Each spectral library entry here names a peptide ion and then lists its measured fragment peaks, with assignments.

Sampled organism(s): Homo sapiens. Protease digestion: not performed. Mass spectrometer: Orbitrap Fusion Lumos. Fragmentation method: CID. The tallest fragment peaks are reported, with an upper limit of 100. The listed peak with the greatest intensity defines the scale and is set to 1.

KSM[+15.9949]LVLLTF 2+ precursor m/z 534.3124
BEGIN PEAKS
* 178.255(1.00)
* 517.286(0.50)
* 151.078(0.19)
* 575.324(0.16) "b5"
* 902.543(0.15) "b8"
* 517.323(0.14)
* 516.230(0.14)
* 801.490(0.12) "b7"
* 178.265(0.11)
* 151.069(0.11)
* 493.303(0.10) "y4"
* 267.134(0.10) "y2"
* 451.772(0.09) "b8^2+"
* 688.407(0.07) "b6"
* 499.255(0.06)
* 499.217(0.06)
* 503.308(0.06)
* 481.244(0.06)
* 935.489(0.05)
* 580.450(0.05)
* 151.087(0.05)
* 475.172(0.04)
* 516.270(0.04)
* 550.602(0.04)
* 476.253(0.04) "b4"
* 475.292(0.04) "y4-18"
* 537.312(0.04)
* 591.303(0.04)
* 166.086(0.04) "y1"
* 546.454(0.04)
* 571.241(0.04)
* 498.220(0.04)
* 449.777(0.04)
* 516.301(0.03)
* 584.188(0.03)
* 516.112(0.03)
* 546.901(0.03)
* 516.151(0.02)
* 550.889(0.02)
* 202.108(0.02)
* 481.211(0.02)
* 555.097(0.02)
* 151.056(0.02)
* 221.085(0.02)
* 822.413(0.02)
* 478.259(0.02)
* 516.192(0.02)
* 471.281(0.02)
* 468.250(0.02)
* 370.123(0.02)
* 546.853(0.02)
* 498.257(0.02)
* 367.283(0.02)
* 515.775(0.02)
* 648.406(0.02)
* 151.094(0.02)
* 515.518(0.02)
* 433.287(0.02)
* 443.781(0.02)
* 151.107(0.02)
* 590.303(0.02)
* 468.173(0.02)
* 492.071(0.02)
* 503.266(0.02)
* 629.570(0.02)
* 151.041(0.02)
* 326.225(0.02)
* 575.591(0.02)
* 498.182(0.02)
* 936.504(0.02)
* 178.269(0.02)
* 182.081(0.02)
* 647.990(0.02)
* 655.939(0.02)
* 664.440(0.02)
* 938.449(0.02)
* 512.269(0.01)
* 953.472(0.01)
* 514.235(0.01)
* 380.219(0.01) "y3"
* 405.212(0.01)
* 178.275(0.01)
* 323.170(0.01)
* 492.031(0.01)
* 510.210(0.01)
* 151.013(0.01)
* 572.370(0.01)
* 510.456(0.01)
* 375.767(0.01)
* 215.139(0.01)
* 388.680(0.01)
* 511.775(0.01)
* 512.328(0.01)
* 515.331(0.01)
* 246.170(0.01)
* 384.736(0.01)
* 151.122(0.01)
* 866.468(0.01)
* 493.338(0.01)
* 151.027(0.01)
END PEAKS
Estimated confidence: 99%

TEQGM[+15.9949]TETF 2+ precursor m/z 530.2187
BEGIN PEAKS
* 563.213(1.00) "b5"
* 497.225(0.97) "y4"
* 512.208(0.79)
* 894.352(0.64) "b8"
* 793.303(0.49) "b7"
* 876.340(0.35) "b8-18"
* 267.134(0.33) "y2"
* 151.084(0.26)
* 513.239(0.24)
* 178.265(0.22)
* 178.255(0.21)
* 800.352(0.19)
* 512.248(0.19)
* 811.330(0.18) "y7-18"
* 775.292(0.15) "b7-18"
* 489.214(0.15)
* 447.679(0.14)
* 166.086(0.14) "y1"
* 479.213(0.13) "y4-18"
* 427.303(0.12)
* 231.097(0.12) "b2"
* 472.708(0.12)
* 508.247(0.11)
* 683.272(0.11) "y6-18"
* 600.337(0.11)
* 503.755(0.11)
* 463.707(0.11)
* 498.711(0.11)
* 664.264(0.11) "b6"
* 396.175(0.10) "y3"
* 203.103(0.10) "a2"
* 463.213(0.09)
* 545.203(0.06) "b5-18"
* 472.216(0.06)
* 682.316(0.05)
* 569.229(0.05)
* 359.157(0.05) "b3"
* 499.777(0.05)
* 508.790(0.05)
* 439.176(0.05)
* 701.282(0.05) "y6"
* 441.196(0.05)
* 503.202(0.05)
* 472.748(0.05)
* 503.361(0.04)
* 588.549(0.04)
* 508.287(0.04)
* 513.730(0.04)
* 596.303(0.04)
* 505.949(0.04)
* 498.771(0.04)
* 378.167(0.04) "y3-18"
* 511.746(0.04)
* 505.513(0.04)
* 858.329(0.04)
* 512.308(0.04)
* 521.269(0.04)
* 472.251(0.04)
* 514.931(0.04)
* 513.199(0.04)
* 894.502(0.04)
* 470.295(0.04)
* 480.254(0.04)
* 500.665(0.04)
* 233.164(0.04)
* 525.498(0.04)
* 508.149(0.04)
* 504.232(0.04)
* 603.171(0.04)
* 741.391(0.04)
* 511.625(0.04)
* 464.728(0.04)
* 507.716(0.04)
* 512.776(0.04)
* 592.382(0.04)
* 497.270(0.04)
* 547.216(0.04)
* 586.970(0.04)
* 438.676(0.04)
* 496.784(0.04)
* 562.282(0.04)
* 817.405(0.04)
* 512.954(0.04)
* 429.669(0.03)
* 773.468(0.03)
* 454.698(0.03)
* 509.518(0.03)
* 506.725(0.03)
* 574.685(0.03)
* 449.703(0.03)
* 569.135(0.03)
* 495.297(0.03)
* 417.262(0.03)
* 505.434(0.03)
* 487.187(0.03)
* 507.784(0.03)
* 497.668(0.03)
* 489.678(0.03)
* 383.469(0.03)
* 504.575(0.03)
END PEAKS
Estimated confidence: 99%

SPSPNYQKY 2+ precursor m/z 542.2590
BEGIN PEAKS
* 812.393(1.00) "y6"
* 450.215(0.72) "y7^2+"
* 151.085(0.48)
* 441.210(0.48) "y7-18^2+"
* 899.425(0.42) "y7"
* 729.352(0.39)
* 178.255(0.35)
* 774.340(0.32) "b7"
* 310.175(0.30) "y2"
* 185.092(0.30) "b2"
* 756.329(0.30) "b7-18"
* 902.433(0.25) "b8"
* 178.265(0.24)
* 524.739(0.24)
* 532.840(0.23)
* 773.434(0.16)
* 601.299(0.12) "y4"
* 524.816(0.10)
* 478.242(0.10)
* 483.220(0.10) "b5"
* 524.255(0.10)
* 460.707(0.09)
* 327.203(0.09)
* 777.418(0.09)
* 883.453(0.09)
* 511.118(0.09)
* 469.785(0.09)
* 482.746(0.08)
* 254.113(0.08) "b3-18"
* 1052.061(0.08)
* 450.047(0.08)
* 355.194(0.08)
* 176.873(0.08)
* 300.404(0.08)
* 281.123(0.07)
* 205.143(0.07)
* 210.808(0.07)
* 164.235(0.06)
* 144.209(0.06)
* 144.744(0.06)
* 178.528(0.06)
END PEAKS
Estimated confidence: 99%